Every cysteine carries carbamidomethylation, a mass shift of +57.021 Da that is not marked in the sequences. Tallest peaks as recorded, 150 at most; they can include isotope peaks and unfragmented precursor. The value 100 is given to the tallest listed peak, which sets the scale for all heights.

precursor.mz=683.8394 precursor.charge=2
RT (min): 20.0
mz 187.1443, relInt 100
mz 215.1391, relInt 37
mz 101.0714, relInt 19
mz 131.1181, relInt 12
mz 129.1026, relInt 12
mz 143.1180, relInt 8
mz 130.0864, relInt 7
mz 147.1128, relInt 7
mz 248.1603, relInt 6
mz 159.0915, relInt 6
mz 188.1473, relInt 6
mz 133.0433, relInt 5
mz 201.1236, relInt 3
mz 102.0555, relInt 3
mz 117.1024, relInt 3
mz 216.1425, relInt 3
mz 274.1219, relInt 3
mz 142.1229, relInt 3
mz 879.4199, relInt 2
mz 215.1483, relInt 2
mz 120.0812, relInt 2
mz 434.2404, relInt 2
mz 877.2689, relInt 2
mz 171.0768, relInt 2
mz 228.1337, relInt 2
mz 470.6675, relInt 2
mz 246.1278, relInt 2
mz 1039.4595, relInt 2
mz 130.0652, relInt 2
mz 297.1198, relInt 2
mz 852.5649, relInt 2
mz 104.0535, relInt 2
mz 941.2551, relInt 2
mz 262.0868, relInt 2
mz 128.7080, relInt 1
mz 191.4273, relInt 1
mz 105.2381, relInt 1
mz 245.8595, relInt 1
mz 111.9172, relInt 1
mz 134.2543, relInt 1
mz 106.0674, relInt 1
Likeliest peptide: TIICTASGEWTK
Match confidence: very strong
PTMs: only the fixed ones | Calculated mass: 1365.6599 Da | Error: +3.2 ppm | Bond coverage: 6 of 11 | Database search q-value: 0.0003 | Measured neutral mass: 1365.664 Da | Residues whose order the peaks leave open: T1-I2, T5-E9
Ions assigned:
ion	m/z
imm(E)	102.0555
y1-H2O	129.1026
y1-NH3	130.0864
imm(C(cam))	133.0433
y1	147.1128
imm(W)	159.0915
a2	187.1443
a2 isotope	188.1473
b2	215.1391
b2 isotope	216.1425
int. IC-CO	246.1278
y2	248.1603
int. CT	262.0868
int. IC	274.1219
y3	434.2404
y8	879.4199
y9	1039.4595

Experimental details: enzyme=trypsin. MS2 spectra: HCD, acquired on Q Exactive.